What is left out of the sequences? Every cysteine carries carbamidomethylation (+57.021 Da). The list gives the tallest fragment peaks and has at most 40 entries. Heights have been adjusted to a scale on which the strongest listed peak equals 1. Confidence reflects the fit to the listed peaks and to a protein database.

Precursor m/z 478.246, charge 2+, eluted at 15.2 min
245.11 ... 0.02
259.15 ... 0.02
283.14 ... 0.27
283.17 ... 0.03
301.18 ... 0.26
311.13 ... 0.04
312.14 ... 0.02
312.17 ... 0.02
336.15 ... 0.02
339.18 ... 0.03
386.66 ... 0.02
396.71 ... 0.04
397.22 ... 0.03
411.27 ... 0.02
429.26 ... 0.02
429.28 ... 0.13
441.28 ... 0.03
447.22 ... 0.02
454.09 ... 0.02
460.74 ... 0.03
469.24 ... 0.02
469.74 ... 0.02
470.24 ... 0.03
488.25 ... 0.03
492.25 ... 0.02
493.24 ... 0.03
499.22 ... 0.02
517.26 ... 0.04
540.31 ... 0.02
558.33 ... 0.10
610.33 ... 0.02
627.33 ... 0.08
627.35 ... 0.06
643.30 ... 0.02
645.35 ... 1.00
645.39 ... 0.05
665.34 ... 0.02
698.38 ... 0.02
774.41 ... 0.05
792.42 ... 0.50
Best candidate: YFSEKPGK, probability 99%
Calculated mass: 954.4811 Da
Share of listed intensity explained: 76%
Bond coverage: 5 of 7
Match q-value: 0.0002
Protein match: Ferredoxin-1 (fdxA, Q45972)
Residues: 104-111
Fragment matches:
645.35  y6
792.42  y7
283.14  a2
301.18  y3
429.28  y4
558.33  y5
627.35  y6-H2O
774.41  y7-H2O
311.13  b2
540.31  y5-H2O
469.74  parent-NH3^2
469.24  parent-H2O^2

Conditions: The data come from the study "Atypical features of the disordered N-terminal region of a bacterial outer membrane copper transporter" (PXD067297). Organism: Caulobacter vibrioides NA1000. Conditions of this sample: strain: NA1000; medium: PYE. Enzymatic digestion was performed using trypsin. Instrument = timsTOF Pro.